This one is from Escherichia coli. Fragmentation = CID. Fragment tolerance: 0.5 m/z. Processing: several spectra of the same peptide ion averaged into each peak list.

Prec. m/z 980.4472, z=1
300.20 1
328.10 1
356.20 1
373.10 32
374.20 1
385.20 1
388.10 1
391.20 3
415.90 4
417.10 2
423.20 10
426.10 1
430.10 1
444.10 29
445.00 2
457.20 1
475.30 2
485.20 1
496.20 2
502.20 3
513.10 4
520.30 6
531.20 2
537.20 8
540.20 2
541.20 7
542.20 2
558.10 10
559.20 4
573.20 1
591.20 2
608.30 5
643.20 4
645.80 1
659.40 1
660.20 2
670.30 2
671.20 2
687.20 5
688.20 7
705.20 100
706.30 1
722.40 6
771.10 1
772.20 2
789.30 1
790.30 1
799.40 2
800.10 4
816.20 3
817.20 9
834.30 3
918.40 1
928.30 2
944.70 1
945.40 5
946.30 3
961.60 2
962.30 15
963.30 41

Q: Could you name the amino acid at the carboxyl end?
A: Lysine (K)

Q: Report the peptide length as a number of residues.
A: 8 amino acid residues.

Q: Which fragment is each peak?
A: 423.20 is y3 +FEK, 537.20 is y4 +N, 608.30 is y5 +A, 373.10 is b3 +Q[Gln->pyro-Glu]FN, 444.10 is b4 +A, 558.10 is b5 +N, 705.20 is b6 +F, 540.20 is b5-H2O, 687.20 is b6-H2O, 962.30 is precursor-H2O, 963.30 is precursor-NH3, 374.20 is b3 isotope, 445.00 is b4 isotope, 559.20 is b5 isotope, 706.30 is b6 isotope

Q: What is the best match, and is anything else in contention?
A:
#1 Q[Gln->pyro-Glu]FNANFEK (prob. 0.99)

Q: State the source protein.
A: Periplasmic chaperone Spy (spy, P77754), residues 137 to 144.